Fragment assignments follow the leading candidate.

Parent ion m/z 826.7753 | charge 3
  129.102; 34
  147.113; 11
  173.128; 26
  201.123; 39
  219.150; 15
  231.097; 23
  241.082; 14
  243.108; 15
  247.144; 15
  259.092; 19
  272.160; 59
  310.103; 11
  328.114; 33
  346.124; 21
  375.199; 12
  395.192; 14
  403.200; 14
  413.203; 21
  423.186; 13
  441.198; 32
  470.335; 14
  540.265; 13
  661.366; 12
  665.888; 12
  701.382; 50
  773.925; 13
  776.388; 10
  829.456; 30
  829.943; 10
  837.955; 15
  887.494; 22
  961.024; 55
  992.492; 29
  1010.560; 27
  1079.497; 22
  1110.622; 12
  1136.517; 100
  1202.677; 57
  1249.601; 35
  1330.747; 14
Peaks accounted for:
ion	m/z
y1	147.113
y6	701.382
y10	1202.677
y11^2	665.888
y13^2	773.925
y14^2	837.955
y15^2	887.494
y16^2	961.024
y17^2	1010.560
y19^2	1110.622
b2	259.092
b3	346.124
y1-H2O	129.102
b2-H2O	241.082
b3-H2O	328.114
b4-H2O	441.198
b5-H2O	540.265
a2	231.097
internal SL-CO	173.128
internal SL	201.123
internal VF-CO	219.150
internal VF	247.144
Putative IDs:
1. EESLVFVQTDKPIYKPEQTVK: high, 99%
Mods: none; Formula: C113H180N26O36; Error: -0.5 ppm; Intensity explained: 56%; Backbone bonds with an ion: 11 of 20; From protein: Alpha-2-macroglobulin (A2M, Q7SIH1); Residues: 125-145; Species: Bos taurus; Measured neutral mass: 2477.304 Da

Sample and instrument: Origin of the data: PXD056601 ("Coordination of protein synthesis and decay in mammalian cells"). The sample analysed here came from Mus musculus. Digestion of the proteins employed trypsin. Peptides were fragmented with HCD and the spectra were recorded on Orbitrap Exploris 480.